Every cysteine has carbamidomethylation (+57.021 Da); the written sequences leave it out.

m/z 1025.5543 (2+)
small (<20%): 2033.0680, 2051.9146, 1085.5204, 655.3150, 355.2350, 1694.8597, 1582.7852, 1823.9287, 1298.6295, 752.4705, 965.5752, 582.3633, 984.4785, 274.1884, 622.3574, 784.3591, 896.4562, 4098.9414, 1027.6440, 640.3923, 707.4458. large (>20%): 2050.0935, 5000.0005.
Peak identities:
274.1884  y2
655.3150  y5
784.3591  y6
984.4785  y8
1085.5204  y9
1298.6295  y11
1582.7852  y14
1823.9287  y16
355.2350  b3
582.3633  b5
752.4705  b7
965.5752  b9
622.3574  b6-NH3
2050.0935  precursor
First choice: ILQINGINVTSLEHEDVR - 99%
Modified residues: none
Molecular formula: C88H148N26O30
Monoisotopic mass: 2049.0855 Da
Share of listed intensity explained: 68%
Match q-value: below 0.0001
Observed mass: 2049.094 Da

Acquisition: Material from Adineta vaga was analysed. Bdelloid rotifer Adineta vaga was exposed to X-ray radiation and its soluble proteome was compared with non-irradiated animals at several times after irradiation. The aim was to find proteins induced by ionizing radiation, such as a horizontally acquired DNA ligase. Sample details: material: whole animal soluble protein extract. Enzyme used for proteolysis: trypsin. MS used: timsTOF Pro.